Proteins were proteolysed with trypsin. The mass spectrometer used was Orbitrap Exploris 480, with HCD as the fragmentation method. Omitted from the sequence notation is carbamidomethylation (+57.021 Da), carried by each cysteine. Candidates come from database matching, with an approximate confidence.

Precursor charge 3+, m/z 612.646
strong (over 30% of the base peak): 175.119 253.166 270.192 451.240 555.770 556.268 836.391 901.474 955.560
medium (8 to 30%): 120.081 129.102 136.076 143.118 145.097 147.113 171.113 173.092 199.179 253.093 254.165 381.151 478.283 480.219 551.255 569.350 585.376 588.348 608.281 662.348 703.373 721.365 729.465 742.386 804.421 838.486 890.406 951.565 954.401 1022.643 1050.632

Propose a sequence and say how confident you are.
* DHQVAGIDVPTDGEVKR - 99%

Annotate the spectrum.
[(901.47, "y8+"), (175.12, "y1+"), (836.39, "b8+"), (451.24, "y8++"), (804.42, "y7+"), (253.09, "b2+"), (381.15, "b3+"), (608.28, "b6+"), (588.35, "y5+"), (480.22, "b4+"), (703.37, "y6+"), (551.26, "b5+"), (721.37, "b7+")]
Another precursor seems to contribute: LRPETIQLVR [z=2] - b2+ 270.19, y6+ 729.47, b8+ 951.57, y8+ 955.56, b9+ 1050.63